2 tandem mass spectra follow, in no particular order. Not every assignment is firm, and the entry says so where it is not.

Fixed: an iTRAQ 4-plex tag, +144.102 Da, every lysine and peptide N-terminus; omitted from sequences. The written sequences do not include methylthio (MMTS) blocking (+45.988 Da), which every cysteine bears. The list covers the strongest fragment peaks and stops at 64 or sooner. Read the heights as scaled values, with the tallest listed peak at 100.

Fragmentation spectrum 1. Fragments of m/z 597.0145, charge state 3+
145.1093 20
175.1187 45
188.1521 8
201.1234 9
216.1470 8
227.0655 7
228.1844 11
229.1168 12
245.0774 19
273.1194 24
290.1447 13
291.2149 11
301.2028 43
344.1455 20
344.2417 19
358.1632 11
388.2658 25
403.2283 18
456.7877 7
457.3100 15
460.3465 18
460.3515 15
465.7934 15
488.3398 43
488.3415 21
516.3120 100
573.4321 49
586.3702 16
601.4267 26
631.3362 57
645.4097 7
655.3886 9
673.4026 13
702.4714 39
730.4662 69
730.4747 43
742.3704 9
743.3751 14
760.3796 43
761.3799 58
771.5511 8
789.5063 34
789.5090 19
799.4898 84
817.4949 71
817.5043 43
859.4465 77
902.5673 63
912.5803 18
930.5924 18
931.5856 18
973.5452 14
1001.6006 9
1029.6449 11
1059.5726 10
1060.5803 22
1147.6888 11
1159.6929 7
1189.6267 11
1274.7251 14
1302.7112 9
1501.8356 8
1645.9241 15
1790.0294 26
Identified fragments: 145.1093 -> cleaved tag, 175.1187 -> y1, 188.1521 -> a1, 201.1234 -> int. SL, 216.1470 -> b1, 227.0655 -> int. ED-H2O, 229.1168 -> int. VE, 245.0774 -> int. ED, 273.1194 -> y2-NH3, 290.1447 -> y2, 344.1455 -> int. VED, 403.2283 -> y3, 456.7877 -> b6-H2O^2, 460.3465 -> a2, 465.7934 -> b6^2, 488.3415 -> b2, 516.3120 -> y4, 573.4321 -> a3, 601.4267 -> b3, 631.3362 -> y5, 702.4714 -> a4, 730.4662 -> b4, 742.3704 -> y6-H2O, 760.3796 -> y6, 789.5063 -> a5, 799.4898 -> b5-H2O, 817.5043 -> b5, 859.4465 -> y7, 912.5803 -> b6-H2O, 930.5924 -> b6, 1029.6449 -> b7, 1059.5726 -> y9
Candidate: AKLESLVEDLIDR
Match probability: 50%
Competing matches: AKLESLVEDIIDR (prob. 50%)

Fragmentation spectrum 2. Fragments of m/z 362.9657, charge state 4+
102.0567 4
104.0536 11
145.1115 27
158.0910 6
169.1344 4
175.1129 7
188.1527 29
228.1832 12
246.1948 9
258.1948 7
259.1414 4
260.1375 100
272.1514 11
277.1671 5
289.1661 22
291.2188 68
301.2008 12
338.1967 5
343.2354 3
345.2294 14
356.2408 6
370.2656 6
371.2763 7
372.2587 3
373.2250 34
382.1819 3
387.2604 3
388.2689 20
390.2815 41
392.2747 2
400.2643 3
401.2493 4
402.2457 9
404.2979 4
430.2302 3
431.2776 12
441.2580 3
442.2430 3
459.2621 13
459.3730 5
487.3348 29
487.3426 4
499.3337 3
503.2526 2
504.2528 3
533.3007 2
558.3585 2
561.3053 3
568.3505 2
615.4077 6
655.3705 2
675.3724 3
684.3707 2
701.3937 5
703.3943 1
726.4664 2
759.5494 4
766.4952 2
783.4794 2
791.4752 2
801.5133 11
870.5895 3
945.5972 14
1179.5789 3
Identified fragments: 104.0536 -> imm(M), 260.1375 -> b1, 291.2188 -> y1, 345.2294 -> a2, 373.2250 -> b2, 390.2815 -> y2, 402.2457 -> int. EK, 487.3348 -> y3, 504.2528 -> b3, 945.5972 -> y6
Candidate: DIMGEKPVK
Match probability: 65%
Competing matches: DLMGEKPVK (prob. 30%)

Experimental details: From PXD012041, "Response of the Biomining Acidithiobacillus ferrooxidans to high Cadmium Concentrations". Taxon: Acidithiobacillus ferrooxidans ATCC 53993. Experimental condition: strain: ATCC 53993; material: cells; itraq mix: control (114), adapted to 100 mM CdSO4 (115), 60 min shock in 75 mM CdSO4 (116). Enzyme used for proteolysis: trypsin. The mass spectrometer was TripleTOF 5600.